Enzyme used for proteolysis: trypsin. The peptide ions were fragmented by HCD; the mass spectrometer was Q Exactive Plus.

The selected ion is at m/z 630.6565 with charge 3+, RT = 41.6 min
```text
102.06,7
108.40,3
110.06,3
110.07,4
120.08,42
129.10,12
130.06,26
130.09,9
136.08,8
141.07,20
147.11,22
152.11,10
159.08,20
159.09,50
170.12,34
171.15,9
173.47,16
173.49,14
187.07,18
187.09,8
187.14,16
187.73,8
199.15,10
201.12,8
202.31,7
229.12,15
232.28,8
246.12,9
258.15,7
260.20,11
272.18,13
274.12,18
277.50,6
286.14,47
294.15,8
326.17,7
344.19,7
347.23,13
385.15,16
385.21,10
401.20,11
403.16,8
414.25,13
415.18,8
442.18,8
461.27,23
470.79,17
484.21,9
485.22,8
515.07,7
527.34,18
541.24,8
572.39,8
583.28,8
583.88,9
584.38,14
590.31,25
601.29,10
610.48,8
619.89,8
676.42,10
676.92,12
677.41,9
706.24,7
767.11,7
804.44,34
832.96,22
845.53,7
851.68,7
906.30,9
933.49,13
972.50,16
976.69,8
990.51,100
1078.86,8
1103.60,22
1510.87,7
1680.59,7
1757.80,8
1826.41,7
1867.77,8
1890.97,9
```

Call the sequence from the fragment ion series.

The neutral mass is 1888.948 Da for the 3+ precursor at m/z 630.6565.

From a start of water plus a proton (19.018), the y ions read from the C-terminal end:
y1 147.11: +128.09 = K
y2 260.20: +113.09 = L/I
y3 347.23: +87.03 = S
y4 461.27: +114.04 = N
y5 590.31: +129.04 = E
y ion 804.44: +214.13 = a gap, perhaps L/I + T
y ion 933.49: +129.05 = E
y ion 990.51: +57.02 = G
y ion 1103.60: +113.09 = L/I
How far from the last y ion to MH+? 786.35 = an unread stretch

The b-ion series, read from the N-terminus, with a start of 1.007 (one proton):
b ion 187.07: +186.06 = a gap, perhaps W, or A + D, or E + G
b ion 286.14: +99.07 = V
b ion 385.21: +99.07 = V
b ion 601.29: +216.08 = a gap, perhaps D + T, or E + S

Between the cleavages of b 601.29 and y 1103.60, by the precursor mass: 186.07 = W

Result: [186.06 Da]VV[216.08 Da]WLGE[214.13 Da]ENSLK, incomplete where a mass is shown. I and L are not distinguished.

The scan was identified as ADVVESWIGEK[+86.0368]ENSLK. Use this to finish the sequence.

186.06: AD, 186.064 by calculation
216.08: ES, 216.075 by calculation
214.13: K[+86.0368], 214.132 by calculation
The peptide's calculated mass is 1888.942 Da.

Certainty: fairly high
Annotation: [(102.06, "E immonium"), (129.10, "y1-H2O"), (130.09, "y1-NH3"), (147.11, "y1"), (159.08, "a2"), (159.09, "W immonium"), (171.15, "VV-CO internal"), (187.07, "b2"), (199.15, "VV internal"), (201.12, "SL internal"), (229.12, "VE internal"), (246.12, "SW-CO internal"), (258.15, "a3"), (260.20, "y2"), (274.12, "SW internal"), (286.14, "b3"), (347.23, "y3"), (385.15, "ESW-H2O internal"), (385.21, "b4"), (401.20, "GEK[+86.0368] internal"), (403.16, "ESW internal"), (461.27, "y4"), (583.28, "b6-H2O"), (590.31, "y5"), (601.29, "b6"), (804.44, "y6"), (933.49, "y7"), (972.50, "y8-H2O"), (990.51, "y8"), (1103.60, "y9")]